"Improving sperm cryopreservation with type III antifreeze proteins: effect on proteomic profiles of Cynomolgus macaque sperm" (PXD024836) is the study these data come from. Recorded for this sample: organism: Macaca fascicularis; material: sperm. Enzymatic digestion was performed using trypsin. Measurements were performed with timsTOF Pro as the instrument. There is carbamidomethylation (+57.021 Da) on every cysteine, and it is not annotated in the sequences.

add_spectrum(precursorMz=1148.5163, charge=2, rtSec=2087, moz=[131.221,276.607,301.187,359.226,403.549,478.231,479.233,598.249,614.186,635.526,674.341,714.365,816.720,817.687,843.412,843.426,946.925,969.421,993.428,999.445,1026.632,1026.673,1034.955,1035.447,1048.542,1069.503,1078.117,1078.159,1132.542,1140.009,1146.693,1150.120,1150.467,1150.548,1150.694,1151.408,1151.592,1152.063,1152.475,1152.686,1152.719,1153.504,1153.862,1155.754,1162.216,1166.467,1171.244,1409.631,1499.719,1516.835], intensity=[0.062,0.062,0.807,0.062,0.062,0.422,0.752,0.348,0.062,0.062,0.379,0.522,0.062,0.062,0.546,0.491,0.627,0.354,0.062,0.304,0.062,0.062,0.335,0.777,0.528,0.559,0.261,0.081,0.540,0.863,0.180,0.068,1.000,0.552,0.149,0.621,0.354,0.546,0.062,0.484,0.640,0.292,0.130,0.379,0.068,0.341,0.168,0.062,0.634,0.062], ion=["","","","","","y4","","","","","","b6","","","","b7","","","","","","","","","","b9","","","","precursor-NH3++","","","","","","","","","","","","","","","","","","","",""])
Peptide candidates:
  LDTLRDEPEMQPTYEMAEK, probability 0.60